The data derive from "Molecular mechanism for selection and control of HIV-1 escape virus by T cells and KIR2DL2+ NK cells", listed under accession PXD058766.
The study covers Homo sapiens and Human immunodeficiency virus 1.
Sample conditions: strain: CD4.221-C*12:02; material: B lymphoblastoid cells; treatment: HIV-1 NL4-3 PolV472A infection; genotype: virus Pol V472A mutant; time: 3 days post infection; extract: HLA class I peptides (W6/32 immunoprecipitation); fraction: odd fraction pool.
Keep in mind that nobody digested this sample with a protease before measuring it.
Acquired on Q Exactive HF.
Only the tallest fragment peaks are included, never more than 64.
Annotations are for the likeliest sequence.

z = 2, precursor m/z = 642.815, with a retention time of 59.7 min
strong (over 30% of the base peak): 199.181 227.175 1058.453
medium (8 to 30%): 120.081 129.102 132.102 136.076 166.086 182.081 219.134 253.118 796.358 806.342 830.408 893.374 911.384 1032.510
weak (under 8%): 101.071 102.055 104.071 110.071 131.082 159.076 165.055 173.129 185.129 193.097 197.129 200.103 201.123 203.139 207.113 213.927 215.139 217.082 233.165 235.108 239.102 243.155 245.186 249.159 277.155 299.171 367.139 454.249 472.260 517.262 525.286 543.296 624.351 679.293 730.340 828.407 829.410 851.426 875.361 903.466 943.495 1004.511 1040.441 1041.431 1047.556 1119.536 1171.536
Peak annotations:
166.086	y1 +F
253.118	y2 +S
796.358	y7
911.384	y8 +D
1058.453	y9 +F
1171.536	y10 +I
227.175	b2 +LI
903.466	b8
1032.510	b9 +E
1119.536	b10 +S
235.108	y2-H2O
893.374	y8-H2O
1040.441	y9-H2O
1041.431	y9-NH3
199.181	a2
1004.511	a9
217.082	internal-SE
102.055	E immonium
120.081	F immonium
Proposed peptides:
- LIFDNRGSESF: 99%
Mods: none | Bonds covered: 7 of 10 | Taxon: Homo sapiens | Measured neutral mass: 1283.615 Da